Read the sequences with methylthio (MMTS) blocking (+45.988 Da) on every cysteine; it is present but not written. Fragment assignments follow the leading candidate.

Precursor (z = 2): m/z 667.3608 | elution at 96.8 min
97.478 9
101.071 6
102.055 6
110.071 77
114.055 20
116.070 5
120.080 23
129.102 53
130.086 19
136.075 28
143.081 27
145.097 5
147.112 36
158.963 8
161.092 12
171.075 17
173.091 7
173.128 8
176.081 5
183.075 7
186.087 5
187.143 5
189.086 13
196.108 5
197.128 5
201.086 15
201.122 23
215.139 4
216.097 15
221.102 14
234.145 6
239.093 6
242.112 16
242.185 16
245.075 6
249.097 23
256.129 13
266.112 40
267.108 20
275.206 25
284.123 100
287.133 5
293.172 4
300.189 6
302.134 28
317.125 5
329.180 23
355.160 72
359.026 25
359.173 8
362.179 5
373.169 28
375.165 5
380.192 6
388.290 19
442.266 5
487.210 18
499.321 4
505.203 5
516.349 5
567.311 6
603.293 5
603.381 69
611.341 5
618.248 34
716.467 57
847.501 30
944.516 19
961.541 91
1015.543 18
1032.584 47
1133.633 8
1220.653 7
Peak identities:
* 101.071 = imm. Q
* 114.055 = b1
* 129.102 = y1-H2O
* 130.086 = y1-NH3
* 147.112 = y1
* 161.092 = int ST-CO
* 171.075 = int ST-H2O
* 173.091 = a2
* 173.128 = int IS-CO
* 183.075 = b2-H2O
* 186.087 = int AN
* 189.086 = int ST
* 201.086 = b2
* 201.122 = int IS
* 216.097 = int SQ
* 242.185 = int LK
* 275.206 = y2
* 284.123 = b3-H2O
* 287.133 = int TAN
* 302.134 = b3
* 317.125 = int ANM
* 329.180 = int ISQ
* 355.160 = b4-H2O
* 359.173 = int NMI
* 373.169 = b4
* 388.290 = y3
* 442.266 = int ISQL
* 487.210 = b5
* 499.321 = y4-NH3
* 516.349 = y4
* 567.311 = y10²⁺
* 603.381 = y5
* 618.248 = b6
* 716.467 = y6
* 847.501 = y7
* 944.516 = y8-NH3
* 961.541 = y8
* 1015.543 = y9-NH3
* 1032.584 = y9
* 1133.633 = y10
* 1220.653 = y11
Suggested sequence: (+42.01)-ASTANMISQLKK [0.99]
Mods: acetylation on the N-terminus; Chemical formula: C56H100N16O19S; Explained intensity: 70%; Cleavages seen: 11 of 11; Protein's organism: Saccharomyces cerevisiae; Measured neutral mass: 1332.707 Da

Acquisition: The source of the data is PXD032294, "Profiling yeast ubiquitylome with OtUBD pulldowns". Organism: Saccharomyces cerevisiae. Sample details: material: whole cell lysate, affinity pulldown eluate; medium: YPD; time: mid-exponential phase. The digestion used trypsin. The mass spectrometer was Q Exactive.